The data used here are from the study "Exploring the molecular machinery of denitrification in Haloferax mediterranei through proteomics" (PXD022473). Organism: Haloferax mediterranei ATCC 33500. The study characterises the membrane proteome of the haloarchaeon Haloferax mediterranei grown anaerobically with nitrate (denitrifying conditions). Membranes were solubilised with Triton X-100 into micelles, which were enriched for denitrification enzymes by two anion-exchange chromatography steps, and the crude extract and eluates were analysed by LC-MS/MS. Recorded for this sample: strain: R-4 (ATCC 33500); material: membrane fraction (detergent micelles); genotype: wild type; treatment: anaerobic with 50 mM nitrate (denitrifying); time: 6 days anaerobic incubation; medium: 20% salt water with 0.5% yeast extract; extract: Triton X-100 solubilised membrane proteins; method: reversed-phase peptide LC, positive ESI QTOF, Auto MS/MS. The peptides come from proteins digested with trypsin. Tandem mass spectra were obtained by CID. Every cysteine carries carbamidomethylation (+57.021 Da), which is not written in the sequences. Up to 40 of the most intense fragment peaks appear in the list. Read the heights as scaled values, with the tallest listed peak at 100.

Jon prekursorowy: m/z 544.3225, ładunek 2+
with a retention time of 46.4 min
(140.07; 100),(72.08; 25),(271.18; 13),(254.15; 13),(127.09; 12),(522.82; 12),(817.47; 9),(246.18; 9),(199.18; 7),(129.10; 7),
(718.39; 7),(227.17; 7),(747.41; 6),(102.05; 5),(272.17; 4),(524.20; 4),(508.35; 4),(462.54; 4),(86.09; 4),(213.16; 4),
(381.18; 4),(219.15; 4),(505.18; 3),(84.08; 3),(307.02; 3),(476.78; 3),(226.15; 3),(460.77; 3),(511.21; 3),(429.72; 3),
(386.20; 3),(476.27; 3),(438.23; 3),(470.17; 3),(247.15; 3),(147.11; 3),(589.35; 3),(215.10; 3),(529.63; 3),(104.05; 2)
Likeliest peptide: VK(carb)VEITEVK
Conf.: fairly high
Other candidates: none close
Elemental formula: C48H86N12O16 | Theoretical neutral mass: 1086.6285 Da | Explained intensity: 33% | Species: Haloferax mediterranei | Order taken from the database: V1-K2, T6-E7
Interpreted peaks: [(147.11, "y1+"), (246.18, "y2+"), (476.27, "y4+"), (589.35, "y5+"), (718.39, "y6+"), (817.47, "y7+"), (271.18, "b2+"), (129.10, "y1-H2O+"), (254.15, "b2-NH3+"), (72.08, "imm V"), (84.08, "imm K-NH3"), (86.09, "imm L/I"), (102.05, "imm E")]